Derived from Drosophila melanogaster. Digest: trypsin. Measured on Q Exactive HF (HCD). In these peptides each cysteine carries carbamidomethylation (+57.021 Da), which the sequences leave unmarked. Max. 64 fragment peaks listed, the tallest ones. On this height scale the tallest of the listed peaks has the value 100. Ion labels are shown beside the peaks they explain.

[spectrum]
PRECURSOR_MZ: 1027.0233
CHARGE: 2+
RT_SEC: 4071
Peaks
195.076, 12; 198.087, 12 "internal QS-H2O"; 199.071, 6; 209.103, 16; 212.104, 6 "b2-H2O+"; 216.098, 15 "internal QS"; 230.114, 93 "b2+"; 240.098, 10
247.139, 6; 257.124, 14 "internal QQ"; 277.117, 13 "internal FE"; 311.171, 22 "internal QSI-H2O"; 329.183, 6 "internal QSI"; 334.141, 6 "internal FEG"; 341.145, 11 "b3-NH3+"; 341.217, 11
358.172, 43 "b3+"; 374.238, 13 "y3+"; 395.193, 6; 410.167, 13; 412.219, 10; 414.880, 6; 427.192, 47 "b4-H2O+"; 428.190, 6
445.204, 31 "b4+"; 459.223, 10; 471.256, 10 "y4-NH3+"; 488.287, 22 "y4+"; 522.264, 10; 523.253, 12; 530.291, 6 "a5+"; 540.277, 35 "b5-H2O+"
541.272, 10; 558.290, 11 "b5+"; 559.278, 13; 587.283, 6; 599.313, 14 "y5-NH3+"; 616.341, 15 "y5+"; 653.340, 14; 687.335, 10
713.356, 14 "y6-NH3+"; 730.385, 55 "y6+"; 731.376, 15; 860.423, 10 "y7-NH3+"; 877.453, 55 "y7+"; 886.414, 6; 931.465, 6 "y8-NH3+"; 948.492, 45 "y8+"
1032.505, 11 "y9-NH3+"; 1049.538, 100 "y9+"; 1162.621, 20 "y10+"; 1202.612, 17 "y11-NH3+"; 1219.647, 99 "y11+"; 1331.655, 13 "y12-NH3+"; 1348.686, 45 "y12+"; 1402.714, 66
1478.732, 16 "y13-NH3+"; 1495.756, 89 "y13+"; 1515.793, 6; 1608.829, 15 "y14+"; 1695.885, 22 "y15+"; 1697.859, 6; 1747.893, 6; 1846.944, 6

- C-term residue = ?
  K, that is, lysine.

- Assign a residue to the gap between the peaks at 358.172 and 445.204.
  The spacing of 87.032 matches serine (S), whose residue mass is 87.032.

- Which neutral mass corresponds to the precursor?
  2052.032 Da; that is (m/z − 1.00728) times 2.

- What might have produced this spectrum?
  TQQSIFEGITAFNQNNLK, probability 0.99

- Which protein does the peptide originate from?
  MIP21378p (D5AEL7), residues 52 to 69; number of other genes with the same peptide: 1.